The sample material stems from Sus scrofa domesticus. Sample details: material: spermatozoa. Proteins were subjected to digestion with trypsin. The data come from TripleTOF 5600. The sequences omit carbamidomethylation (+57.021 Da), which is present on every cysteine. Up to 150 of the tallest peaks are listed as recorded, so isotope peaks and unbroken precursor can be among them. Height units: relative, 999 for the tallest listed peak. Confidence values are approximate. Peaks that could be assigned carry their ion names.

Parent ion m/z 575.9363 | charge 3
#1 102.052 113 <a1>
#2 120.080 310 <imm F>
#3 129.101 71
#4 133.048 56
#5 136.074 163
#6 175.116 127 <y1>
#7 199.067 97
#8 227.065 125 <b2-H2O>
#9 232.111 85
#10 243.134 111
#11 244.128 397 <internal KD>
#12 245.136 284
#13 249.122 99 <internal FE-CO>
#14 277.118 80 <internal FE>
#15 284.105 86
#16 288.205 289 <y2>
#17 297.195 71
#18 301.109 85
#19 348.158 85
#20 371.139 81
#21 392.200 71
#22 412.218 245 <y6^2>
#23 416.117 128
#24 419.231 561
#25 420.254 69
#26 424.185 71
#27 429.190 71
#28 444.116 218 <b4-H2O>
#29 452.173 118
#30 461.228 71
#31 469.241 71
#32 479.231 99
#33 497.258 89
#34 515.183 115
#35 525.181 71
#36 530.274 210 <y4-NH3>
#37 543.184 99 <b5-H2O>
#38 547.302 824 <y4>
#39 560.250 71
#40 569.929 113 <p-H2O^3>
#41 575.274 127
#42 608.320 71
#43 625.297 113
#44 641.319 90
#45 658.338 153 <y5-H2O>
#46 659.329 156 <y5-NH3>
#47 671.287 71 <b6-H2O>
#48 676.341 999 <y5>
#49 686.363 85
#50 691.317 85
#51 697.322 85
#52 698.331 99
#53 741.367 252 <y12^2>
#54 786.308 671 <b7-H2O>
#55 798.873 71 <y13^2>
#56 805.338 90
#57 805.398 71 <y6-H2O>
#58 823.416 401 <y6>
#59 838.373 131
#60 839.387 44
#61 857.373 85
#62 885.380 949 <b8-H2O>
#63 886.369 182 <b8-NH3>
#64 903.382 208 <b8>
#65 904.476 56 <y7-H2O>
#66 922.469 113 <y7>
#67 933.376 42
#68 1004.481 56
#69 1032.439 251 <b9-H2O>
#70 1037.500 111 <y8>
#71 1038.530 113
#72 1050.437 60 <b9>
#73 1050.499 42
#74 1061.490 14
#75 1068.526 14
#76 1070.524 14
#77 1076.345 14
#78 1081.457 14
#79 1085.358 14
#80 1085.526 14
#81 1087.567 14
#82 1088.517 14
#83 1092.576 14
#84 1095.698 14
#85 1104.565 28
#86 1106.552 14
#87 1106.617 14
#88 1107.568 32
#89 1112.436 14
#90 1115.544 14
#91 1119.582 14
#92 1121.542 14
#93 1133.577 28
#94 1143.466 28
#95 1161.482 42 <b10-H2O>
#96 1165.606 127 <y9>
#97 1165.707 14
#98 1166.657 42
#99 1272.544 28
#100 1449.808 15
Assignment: EDGCVKDVFEQMLR (firm)
Modifications: only the fixed ones | Formula: C72H116N20O25S2 | Calculated mass: 1724.7862 Da | Matched intensity: 63% | Bond coverage: 10 of 13 | Measured neutral mass: 1724.787 Da